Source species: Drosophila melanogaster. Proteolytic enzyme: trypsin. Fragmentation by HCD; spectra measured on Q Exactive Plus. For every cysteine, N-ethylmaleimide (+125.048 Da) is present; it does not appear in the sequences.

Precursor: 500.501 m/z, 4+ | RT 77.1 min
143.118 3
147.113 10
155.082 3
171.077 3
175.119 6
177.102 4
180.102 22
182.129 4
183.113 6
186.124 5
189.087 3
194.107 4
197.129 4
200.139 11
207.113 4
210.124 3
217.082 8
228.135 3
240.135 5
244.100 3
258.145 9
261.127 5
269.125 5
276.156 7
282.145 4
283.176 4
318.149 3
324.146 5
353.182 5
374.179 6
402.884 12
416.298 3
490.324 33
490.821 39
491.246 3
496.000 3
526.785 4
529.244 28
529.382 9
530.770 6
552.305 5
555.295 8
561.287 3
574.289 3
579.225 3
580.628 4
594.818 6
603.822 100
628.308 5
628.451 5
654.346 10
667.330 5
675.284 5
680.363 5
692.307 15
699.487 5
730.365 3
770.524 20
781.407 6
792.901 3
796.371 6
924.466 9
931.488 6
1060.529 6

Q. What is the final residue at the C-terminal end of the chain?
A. The residue is lysine (K).

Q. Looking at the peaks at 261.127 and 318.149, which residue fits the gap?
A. Observed 57.022, residue mass 57.021, matched to glycine (G).

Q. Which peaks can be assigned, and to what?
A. y1+ at 147.113, int GP at 155.082, int GK at 186.124, b2-CH4SO+ at 197.129, y2-H2O+ at 258.145, b2+ at 261.127, int GPN at 269.125, y2+ at 276.156, int PGK at 283.176, b3+ at 318.149, y10+++ at 402.884, parent-H2O++++ at 496.000, y8++ at 526.785, b5+ at 529.244, y4+ at 552.305, y9++ at 555.295, y14+++ at 561.287, y10-H2O++ at 594.818, y10++ at 603.822, b6-CH4SO+ at 628.308, y11++ at 654.346, y5+ at 667.330, b6-NH3+ at 675.284, b6+ at 692.307, y13++ at 792.901, y6+ at 796.371, y7+ at 924.466

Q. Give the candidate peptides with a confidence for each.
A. IM(+15.99)GPNYTPGKKEDLYEK
Est. probability: 99%
Other possibilities: none found

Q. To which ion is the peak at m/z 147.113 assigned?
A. The ion y1+ gives the peak at m/z 147.113; it corresponds to the last residue (K), charge 1+.

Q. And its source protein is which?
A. Eukaryotic translation elongation factor 2 (eEF2, P13060), residues 415 to 431.